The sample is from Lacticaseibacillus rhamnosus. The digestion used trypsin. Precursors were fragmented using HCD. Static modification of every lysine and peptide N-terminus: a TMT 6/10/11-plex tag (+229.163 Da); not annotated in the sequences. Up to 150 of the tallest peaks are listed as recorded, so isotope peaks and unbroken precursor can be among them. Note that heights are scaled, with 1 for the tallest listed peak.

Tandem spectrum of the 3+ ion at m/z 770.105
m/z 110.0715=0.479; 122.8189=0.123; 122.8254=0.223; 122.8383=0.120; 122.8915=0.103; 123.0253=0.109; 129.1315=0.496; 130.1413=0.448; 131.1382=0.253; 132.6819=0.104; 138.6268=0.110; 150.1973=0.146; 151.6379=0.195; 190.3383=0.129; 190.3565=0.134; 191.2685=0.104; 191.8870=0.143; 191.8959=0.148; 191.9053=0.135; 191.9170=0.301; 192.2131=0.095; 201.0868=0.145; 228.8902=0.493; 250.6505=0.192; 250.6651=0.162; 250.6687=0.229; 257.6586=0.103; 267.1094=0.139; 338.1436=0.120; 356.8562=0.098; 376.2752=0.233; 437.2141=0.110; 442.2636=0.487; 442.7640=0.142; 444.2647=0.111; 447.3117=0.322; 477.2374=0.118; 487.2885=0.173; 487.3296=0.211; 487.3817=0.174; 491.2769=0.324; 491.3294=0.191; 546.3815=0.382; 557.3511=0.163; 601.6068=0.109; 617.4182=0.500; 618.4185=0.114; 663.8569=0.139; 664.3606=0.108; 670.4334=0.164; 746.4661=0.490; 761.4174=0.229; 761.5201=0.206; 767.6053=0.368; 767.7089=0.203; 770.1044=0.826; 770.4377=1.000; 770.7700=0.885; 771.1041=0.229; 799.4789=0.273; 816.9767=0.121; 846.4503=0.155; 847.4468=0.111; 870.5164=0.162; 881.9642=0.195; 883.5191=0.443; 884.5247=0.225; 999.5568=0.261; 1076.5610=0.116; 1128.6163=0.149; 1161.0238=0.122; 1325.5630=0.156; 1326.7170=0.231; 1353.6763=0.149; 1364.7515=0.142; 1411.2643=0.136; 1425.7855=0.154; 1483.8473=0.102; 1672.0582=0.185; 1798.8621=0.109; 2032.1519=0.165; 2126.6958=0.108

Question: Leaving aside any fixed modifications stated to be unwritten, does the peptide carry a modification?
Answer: Yes, modified as follows: deamidation on Q5.

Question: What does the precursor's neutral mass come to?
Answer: Result 2307.293 Da; calc: (m/z − 1.00728) × 3.

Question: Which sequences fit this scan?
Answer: VDLIQ(deam)AEQQAVHEAVAK
P(correct): 99%

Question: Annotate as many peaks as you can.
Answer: 376.2752 (y1); 447.3117 (y2); 546.3815 (y3); 617.4182 (y4); 746.4661 (y5); 883.5191 (y6); 442.2636 (y6^2); 444.2647 (b2); 557.3511 (b3); 670.4334 (b4); 799.4789 (b5); 870.5164 (b6); 999.5568 (b7); 1326.7170 (b10); 1425.7855 (b11); 846.4503 (b13^2); 881.9642 (b14^2); 770.1044 (precursor^3); 338.1436 (int(HEA)); 437.2141 (int(AVHE)); 110.0715 (immonium H); 129.1315 (tag reporter); 130.1413 (tag reporter); 131.1382 (tag reporter); 442.7640 (y6^2 M+1); 618.4185 (y4 M+1); 770.4377 (precursor^3 M+1); 770.7700 (precursor^3 M+2); 771.1041 (precursor^3 M+3); 884.5247 (y6 M+1)

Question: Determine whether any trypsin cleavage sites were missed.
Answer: Zero missed sites.